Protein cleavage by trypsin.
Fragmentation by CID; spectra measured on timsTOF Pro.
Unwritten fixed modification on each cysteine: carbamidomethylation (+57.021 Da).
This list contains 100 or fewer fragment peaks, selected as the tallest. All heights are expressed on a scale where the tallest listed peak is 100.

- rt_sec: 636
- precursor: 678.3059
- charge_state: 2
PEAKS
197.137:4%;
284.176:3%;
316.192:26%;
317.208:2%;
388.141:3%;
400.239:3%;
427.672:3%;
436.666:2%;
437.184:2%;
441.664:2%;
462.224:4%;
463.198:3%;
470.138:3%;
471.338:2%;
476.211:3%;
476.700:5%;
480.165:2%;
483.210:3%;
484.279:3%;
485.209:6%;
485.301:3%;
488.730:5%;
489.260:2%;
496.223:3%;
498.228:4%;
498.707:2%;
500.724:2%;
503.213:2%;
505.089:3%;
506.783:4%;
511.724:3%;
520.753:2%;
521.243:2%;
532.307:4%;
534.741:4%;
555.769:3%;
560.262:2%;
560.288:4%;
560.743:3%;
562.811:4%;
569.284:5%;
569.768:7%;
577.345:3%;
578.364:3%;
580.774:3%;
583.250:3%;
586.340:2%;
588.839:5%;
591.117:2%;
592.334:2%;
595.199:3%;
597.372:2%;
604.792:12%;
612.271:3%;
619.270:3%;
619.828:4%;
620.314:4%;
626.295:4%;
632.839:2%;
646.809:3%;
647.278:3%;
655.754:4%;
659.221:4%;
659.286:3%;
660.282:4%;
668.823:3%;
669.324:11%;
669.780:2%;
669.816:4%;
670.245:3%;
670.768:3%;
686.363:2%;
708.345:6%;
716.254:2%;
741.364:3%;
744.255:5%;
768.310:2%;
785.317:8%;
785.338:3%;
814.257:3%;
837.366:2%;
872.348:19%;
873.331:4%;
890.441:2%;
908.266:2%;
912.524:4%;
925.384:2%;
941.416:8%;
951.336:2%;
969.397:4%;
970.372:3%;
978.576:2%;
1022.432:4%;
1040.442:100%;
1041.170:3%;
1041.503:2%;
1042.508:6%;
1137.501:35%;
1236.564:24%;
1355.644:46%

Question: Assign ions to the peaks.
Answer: y3 (316.192) | y5 (484.279) | b4 (496.223) | b5 (583.250) | b7 (785.317) | b8 (872.348) | b8^2 (436.666) | b9 (969.397) | b9^2 (485.209) | b10 (1040.442) | b11 (1137.501) | b12 (1236.564) | b8-H2O^2 (427.672) | b9-NH3^2 (476.700) | b10-H2O (1022.432) | b10-H2O^2 (511.724) | b11-NH3^2 (560.743)

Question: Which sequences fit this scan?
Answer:
#1 KHDDSSDSPAPVT: 99%

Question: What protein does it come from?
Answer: H/ACA ribonucleoprotein complex subunit 4 (CBF5, Q9LD90), residues 443 to 455; number of other genes with the same peptide: 2.